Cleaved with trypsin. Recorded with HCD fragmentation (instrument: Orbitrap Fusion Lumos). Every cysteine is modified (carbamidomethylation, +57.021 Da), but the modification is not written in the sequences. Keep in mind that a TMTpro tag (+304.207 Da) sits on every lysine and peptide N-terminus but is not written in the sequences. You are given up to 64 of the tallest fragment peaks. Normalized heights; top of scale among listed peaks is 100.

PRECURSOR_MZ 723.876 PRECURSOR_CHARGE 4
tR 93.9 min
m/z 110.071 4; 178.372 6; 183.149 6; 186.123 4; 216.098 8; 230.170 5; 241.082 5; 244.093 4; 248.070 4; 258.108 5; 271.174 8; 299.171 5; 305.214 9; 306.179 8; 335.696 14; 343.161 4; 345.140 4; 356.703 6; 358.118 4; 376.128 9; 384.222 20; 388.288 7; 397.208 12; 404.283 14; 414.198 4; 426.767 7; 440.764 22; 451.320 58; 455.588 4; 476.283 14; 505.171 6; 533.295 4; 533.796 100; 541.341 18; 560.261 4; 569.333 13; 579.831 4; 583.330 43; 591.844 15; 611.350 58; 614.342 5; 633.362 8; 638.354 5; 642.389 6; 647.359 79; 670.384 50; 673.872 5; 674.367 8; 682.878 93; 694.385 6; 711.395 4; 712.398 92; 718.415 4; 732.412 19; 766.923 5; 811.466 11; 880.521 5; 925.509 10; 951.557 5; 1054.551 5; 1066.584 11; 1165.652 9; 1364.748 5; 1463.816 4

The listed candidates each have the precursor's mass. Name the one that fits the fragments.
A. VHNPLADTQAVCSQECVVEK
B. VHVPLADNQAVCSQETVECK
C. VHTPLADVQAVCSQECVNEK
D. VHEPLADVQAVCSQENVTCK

Option D, VHEPLADVQAVCSQENVTCK. Tally of matched b and y ions: 4 for A, 6 for B, 9 for C and 27 for D.

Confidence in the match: near certain, 99%
Ions assigned: {"H immonium": 110.071, "int. SQ": 216.098, "int. EN": 244.093, "int. CS": 248.070, "int. QE": 258.108, "b2^2": 271.174, "int. VQA": 299.171, "cleaved tag": 305.214, "y2^2": 306.179, "b3^2": 335.696, "int. DVQ": 343.161, "int. SQE": 345.140, "y3^2": 356.703, "int. CSQ-H2O": 358.118, "int. CSQ": 376.128, "b4^2": 384.222, "int. PLAD": 397.208, "b1": 404.283, "int. ADVQ": 414.198, "b5^2": 440.764, "y1": 451.320, "b6^2": 476.283, "int. CSQE": 505.171, "b7^2": 533.796, "b2": 541.341, "b8^2": 583.330, "y2": 611.350, "b9-H2O^2": 638.354, "a3": 642.389, "b9^2": 647.359, "b3": 670.384, "b10-H2O^2": 673.872, "b10-NH3^2": 674.367, "b10^2": 682.878, "y3-H2O": 694.385, "y3": 712.398, "b11^2": 732.412, "y4": 811.466, "b5": 880.521, "y5": 925.509, "b6": 951.557, "y6": 1054.551, "b7": 1066.584, "b8": 1165.652, "b10": 1364.748, "b11": 1463.816}